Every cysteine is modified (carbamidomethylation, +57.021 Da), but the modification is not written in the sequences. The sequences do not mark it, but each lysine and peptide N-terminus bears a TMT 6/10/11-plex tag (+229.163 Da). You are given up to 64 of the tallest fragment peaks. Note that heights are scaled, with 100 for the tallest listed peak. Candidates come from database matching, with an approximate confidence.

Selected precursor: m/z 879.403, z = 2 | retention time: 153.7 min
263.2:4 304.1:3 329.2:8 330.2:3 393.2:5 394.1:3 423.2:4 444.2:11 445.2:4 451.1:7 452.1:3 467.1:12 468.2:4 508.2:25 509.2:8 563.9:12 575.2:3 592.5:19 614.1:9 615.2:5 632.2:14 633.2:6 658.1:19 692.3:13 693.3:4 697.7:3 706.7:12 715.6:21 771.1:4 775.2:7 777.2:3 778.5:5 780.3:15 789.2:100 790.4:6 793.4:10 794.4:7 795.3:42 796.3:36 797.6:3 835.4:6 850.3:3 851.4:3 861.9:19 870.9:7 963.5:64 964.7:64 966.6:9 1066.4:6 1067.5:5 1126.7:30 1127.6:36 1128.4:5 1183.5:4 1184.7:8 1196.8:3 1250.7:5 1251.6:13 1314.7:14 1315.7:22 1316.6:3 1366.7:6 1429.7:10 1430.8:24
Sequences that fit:
1. YDPSTGIYGMDFY | 99%
Mods: only the fixed ones | Monoisotopic mass: 1756.7857 Da | Share of listed intensity explained: 36% | Backbone bonds with an ion: 10 of 12 | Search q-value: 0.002 | Source protein: 60S ribosomal protein L11 (PAPYR_9402, A0ABQ8UFL0) | Protein's organism: Paratrimastix pyriformis | Order taken from the database: P3-S4, F12-Y13
Identified fragments: 963.5 -> b7, 795.3 -> y6, 1126.7 -> b8, 508.2 -> b2, 632.2 -> y5, 1314.7 -> b10, 692.3 -> b4, 444.2 -> y3, 793.4 -> b5, 1429.7 -> b11, 614.1 -> y5-H2O, 509.2 -> b2 M+1, 329.2 -> y2, 775.2 -> b5-H2O, 633.2 -> y5 M+1, 1066.4 -> y9, 1067.5 -> y9 M+1, 393.2 -> b1, 1183.5 -> b9, 445.2 -> y3 M+1, 693.3 -> b4 M+1, 850.3 -> b6, 777.2 -> y6-H2O, 575.2 -> y4

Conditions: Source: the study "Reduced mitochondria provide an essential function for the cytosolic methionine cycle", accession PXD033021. Sample species: Paratrimastix pyriformis. Sample details: material: cells; tmt channels: differential centrifugation subcellular fractions (LOPIT). Protease for the digest: trypsin. Instrument: Orbitrap Fusion (fragmentation by CID). The fragment scans are low resolution (about ±0.5 m/z).